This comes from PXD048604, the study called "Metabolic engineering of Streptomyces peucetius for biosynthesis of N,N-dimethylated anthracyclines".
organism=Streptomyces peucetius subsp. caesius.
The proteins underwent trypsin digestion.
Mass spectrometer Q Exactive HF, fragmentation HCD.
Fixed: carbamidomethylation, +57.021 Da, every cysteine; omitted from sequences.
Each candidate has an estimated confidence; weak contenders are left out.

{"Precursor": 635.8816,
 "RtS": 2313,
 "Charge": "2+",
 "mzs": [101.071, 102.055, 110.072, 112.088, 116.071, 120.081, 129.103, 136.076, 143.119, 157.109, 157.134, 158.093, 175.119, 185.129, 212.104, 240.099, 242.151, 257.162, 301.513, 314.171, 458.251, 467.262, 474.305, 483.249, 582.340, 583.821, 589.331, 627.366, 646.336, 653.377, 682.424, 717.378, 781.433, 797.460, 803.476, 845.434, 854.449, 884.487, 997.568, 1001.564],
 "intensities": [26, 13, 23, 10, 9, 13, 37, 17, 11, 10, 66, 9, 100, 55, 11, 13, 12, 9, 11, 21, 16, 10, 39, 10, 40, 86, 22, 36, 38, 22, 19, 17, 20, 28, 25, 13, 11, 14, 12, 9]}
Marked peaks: 175.119 = y1; 474.305 = y4; 589.331 = y5; 1001.564 = y9; 682.424 = b6; 797.460 = b7; 884.487 = b8; 997.568 = b9; 157.109 = y1-H2O; 158.093 = y1-NH3; 257.162 = y2-NH3; 627.366 = parent-NH3²⁺; 314.171 = int. VVD; 112.088 = Imm-R-NH3
Assignment: RLVVVDDSIVR (99%)
Mods: none; Formula: C55H99N17O17; Calculated mass: 1269.7405 Da; Cleavages seen: 6 of 10; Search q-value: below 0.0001; Taxon: Streptomyces peucetius